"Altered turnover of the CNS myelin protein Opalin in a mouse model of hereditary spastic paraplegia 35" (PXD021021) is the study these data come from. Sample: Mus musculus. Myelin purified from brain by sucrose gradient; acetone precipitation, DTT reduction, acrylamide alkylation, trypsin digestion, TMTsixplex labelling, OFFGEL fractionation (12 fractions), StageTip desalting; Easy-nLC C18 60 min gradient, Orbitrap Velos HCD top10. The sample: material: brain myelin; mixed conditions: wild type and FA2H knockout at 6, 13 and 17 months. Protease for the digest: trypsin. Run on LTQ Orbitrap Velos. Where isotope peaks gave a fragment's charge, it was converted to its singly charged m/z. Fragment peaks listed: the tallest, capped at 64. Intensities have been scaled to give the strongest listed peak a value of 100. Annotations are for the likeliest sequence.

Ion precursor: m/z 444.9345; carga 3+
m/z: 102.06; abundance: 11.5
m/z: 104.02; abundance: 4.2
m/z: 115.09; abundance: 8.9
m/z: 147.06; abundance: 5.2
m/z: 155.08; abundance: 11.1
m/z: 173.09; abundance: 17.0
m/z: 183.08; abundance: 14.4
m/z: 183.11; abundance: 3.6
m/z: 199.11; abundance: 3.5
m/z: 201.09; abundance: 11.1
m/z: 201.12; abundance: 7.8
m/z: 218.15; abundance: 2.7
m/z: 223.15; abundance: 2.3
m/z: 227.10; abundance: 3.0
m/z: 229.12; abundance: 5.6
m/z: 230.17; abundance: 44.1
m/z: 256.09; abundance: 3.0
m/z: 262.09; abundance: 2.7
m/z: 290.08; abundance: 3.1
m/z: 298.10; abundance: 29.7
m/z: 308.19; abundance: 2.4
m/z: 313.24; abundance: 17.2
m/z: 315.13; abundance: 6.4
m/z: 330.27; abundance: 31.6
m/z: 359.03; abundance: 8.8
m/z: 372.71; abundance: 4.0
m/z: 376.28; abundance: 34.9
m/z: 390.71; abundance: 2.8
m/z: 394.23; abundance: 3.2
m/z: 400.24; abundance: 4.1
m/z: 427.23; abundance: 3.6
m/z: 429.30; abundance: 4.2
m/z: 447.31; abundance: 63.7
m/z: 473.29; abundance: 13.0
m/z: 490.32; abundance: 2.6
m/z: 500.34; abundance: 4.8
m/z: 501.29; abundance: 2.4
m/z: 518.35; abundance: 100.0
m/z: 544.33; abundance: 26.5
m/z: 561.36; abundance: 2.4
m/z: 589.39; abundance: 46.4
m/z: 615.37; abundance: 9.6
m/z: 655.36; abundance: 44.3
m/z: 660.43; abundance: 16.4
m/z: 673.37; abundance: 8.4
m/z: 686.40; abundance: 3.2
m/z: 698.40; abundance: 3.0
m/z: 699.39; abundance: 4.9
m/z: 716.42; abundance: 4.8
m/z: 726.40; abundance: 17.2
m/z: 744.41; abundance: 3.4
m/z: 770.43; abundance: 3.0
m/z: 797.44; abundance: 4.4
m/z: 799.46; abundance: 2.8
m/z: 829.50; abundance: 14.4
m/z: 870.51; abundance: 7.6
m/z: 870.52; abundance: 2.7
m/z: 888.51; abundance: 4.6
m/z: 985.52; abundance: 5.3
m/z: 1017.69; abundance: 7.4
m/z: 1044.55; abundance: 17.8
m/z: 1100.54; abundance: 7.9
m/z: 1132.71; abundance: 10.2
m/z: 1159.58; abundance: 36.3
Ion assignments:
y3: 518.35
y2: 447.31
y4: 589.39
b4-H2O: 655.36
whole tag: 230.17
y1: 376.28
b3-H2O: 298.10
int(ADK[+229.1629]): 544.33
b5-H2O: 726.40
a2: 173.09
y5: 660.43
b2-H2O: 183.08
int(DK[+229.1629]): 473.29
a1: 102.06
b2: 201.09
y7: 1132.71
int(ADK[+229.1629]A): 615.37
b4: 673.37
y6: 1017.69
a5: 716.42
y3-H2O: 500.34
b6-H2O: 797.44
y2-H2O: 429.30
b5++: 372.71
b5: 744.41
Peptide call: EADK[+229.1629]AAAAK[+229.1629]
Estimated confidence: high
Molecular formula: C52[13C]8H103N13[15N]2O18; Monoisotopic mass: 1331.7815 Da; Mass error: +0.2 ppm; Share of listed intensity explained: 67%; Bond coverage: 7 of 8; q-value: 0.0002; Protein match: Brain acid soluble protein 1 (Basp1, Q91XV3); Residues: 73-81; Organism: Mus musculus; Stretches of unproven order: E1-A2